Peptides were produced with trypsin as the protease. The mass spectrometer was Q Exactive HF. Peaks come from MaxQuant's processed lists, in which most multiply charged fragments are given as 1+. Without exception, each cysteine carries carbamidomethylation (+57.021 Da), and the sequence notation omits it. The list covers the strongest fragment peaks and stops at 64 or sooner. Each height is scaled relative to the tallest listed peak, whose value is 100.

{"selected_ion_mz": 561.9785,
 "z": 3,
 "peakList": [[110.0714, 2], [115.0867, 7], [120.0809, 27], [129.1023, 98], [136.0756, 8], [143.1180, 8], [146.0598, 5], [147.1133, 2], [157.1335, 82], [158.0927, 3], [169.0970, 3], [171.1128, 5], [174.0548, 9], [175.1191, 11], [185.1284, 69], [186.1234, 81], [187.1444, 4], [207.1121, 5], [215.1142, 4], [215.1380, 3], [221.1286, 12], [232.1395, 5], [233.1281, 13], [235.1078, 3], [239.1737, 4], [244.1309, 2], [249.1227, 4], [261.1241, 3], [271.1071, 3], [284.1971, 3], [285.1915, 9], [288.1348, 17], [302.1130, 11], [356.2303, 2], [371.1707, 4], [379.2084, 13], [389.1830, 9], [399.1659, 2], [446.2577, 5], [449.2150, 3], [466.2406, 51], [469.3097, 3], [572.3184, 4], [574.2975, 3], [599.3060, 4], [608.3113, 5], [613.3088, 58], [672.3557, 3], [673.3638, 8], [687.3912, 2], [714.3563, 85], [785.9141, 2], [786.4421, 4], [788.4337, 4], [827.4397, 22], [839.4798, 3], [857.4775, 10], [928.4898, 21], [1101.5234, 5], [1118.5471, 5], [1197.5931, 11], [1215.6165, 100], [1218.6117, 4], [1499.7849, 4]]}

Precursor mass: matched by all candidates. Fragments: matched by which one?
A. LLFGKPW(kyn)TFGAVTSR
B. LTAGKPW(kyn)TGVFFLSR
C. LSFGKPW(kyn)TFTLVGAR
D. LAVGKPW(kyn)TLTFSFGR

D - LAVGKPW(kyn)TLTFSFGR. Per candidate, the matched b and y ions number 2 for A, 3 for B, 2 for C and 18 for D.

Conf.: 90%
Assigned peaks:
120.0809 imm. F
143.1180 int(AV-CO)
157.1335 a2
158.0927 y1-NH3
171.1128 int(AV)
175.1191 y1
185.1284 b2
186.1234 int(GK)
187.1444 int(TL-CO)
207.1121 int(FS-CO)
215.1142 y2-NH3
215.1380 int(TL)
221.1286 int(TF-CO)
232.1395 y2
235.1078 int(FS)
249.1227 int(TF)
284.1971 b3
285.1915 int(VGK)
288.1348 int(PW(kyn))
356.2303 int(AVGK)
371.1707 int(PW(kyn)T-H2O)
379.2084 y3
389.1830 int(PW(kyn)T)
449.2150 y4-NH3
466.2406 y4
469.3097 b5
599.3060 y10-H2O²⁺
608.3113 y10²⁺
613.3088 y5
672.3557 y11²⁺
714.3563 y6
785.9141 y14²⁺
827.4397 y7
839.4798 b8-H2O
857.4775 b8
928.4898 y8
1101.5234 y9-NH3
1118.5471 y9
1197.5931 y10-H2O
1215.6165 y10
1499.7849 y13